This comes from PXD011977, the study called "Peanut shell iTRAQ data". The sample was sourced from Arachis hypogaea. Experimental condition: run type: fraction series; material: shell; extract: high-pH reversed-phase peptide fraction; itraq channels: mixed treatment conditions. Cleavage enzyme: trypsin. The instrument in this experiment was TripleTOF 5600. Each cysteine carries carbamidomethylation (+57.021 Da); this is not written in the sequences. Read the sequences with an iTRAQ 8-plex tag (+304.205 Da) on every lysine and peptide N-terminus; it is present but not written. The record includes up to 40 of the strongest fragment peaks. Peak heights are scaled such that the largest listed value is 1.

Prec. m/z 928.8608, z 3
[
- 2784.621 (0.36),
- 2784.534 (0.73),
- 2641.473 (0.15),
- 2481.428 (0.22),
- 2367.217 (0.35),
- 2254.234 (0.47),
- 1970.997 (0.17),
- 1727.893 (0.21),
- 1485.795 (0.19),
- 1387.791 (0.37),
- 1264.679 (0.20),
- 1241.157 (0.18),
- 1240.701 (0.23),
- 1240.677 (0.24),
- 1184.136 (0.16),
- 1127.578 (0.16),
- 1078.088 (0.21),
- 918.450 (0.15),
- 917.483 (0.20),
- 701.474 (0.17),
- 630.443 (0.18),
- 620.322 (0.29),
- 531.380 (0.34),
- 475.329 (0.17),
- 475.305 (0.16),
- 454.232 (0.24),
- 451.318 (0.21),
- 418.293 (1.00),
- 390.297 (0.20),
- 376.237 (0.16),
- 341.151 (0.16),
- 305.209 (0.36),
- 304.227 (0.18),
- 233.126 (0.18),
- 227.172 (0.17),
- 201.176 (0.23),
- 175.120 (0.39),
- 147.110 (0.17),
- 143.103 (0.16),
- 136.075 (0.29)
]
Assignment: IIVAIENPQDIIVQSARPYGQR
Est. probability: 90%
Elemental formula: C117[13C]7H206N35[15N]O36
Error: +0.2 ppm
Explained intensity: 46%
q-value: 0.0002
Observed mass: 2783.561 Da
Order taken from the database: E6-N7, P8-D10, I11-R17, P18-Q21
Fragment ions: 175.120 y1+ +R | 620.322 y5+ | 1387.791 y12+ | 1727.893 y15+ +PQD | 1970.997 y17+ +EN | 1078.088 y19++ +AI | 2254.234 y20+ +V | 1127.578 y20++ | 1184.136 y21++ +I | 418.293 b1+ +I | 531.380 b2+ +I | 630.443 b3+ +V | 701.474 b4+ +A | 1485.795 y13-NH3+ | 390.297 a1+ | 136.075 imm Y